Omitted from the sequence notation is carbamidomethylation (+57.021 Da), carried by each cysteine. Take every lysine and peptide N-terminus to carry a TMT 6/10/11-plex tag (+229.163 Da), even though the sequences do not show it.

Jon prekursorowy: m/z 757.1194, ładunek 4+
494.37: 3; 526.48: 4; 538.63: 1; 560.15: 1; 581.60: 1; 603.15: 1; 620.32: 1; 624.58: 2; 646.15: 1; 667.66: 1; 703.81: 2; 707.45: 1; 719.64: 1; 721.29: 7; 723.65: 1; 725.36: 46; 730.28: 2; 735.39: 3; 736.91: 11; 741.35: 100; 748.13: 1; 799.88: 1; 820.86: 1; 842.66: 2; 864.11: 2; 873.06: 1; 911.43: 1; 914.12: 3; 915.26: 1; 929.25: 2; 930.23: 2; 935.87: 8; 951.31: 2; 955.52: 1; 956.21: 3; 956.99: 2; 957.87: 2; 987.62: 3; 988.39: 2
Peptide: DFQYNEEEM[Oxidation]KADKEEM[Oxidation]NR
Chance of being right: 0.90
Formula: C119[13C]12H204N29[15N]3O45S2 | Calculated mass: 3024.4413 Da | Precursor error: +2.4 ppm | Share of listed intensity explained: 4% | Taxon: Homo sapiens | Neutral mass: 3024.448 Da
Assignments: y11^2+ (935.87)

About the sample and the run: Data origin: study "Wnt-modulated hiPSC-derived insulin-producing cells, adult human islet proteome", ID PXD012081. Sample organism: Homo sapiens. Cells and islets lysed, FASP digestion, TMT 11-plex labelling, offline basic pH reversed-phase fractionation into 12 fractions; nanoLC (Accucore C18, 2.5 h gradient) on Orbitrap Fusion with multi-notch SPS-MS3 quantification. Experimental condition: run type: fraction series; material: hiPSC-derived pancreatic endocrine cells and adult pancreatic islets (mixed in TMT pool); extract: basic pH reversed-phase peptide fraction. Proteolysis was carried out with trypsin. Instrument: Orbitrap Fusion; fragmentation: CID. Fragment m/z values are accurate only to about 0.5.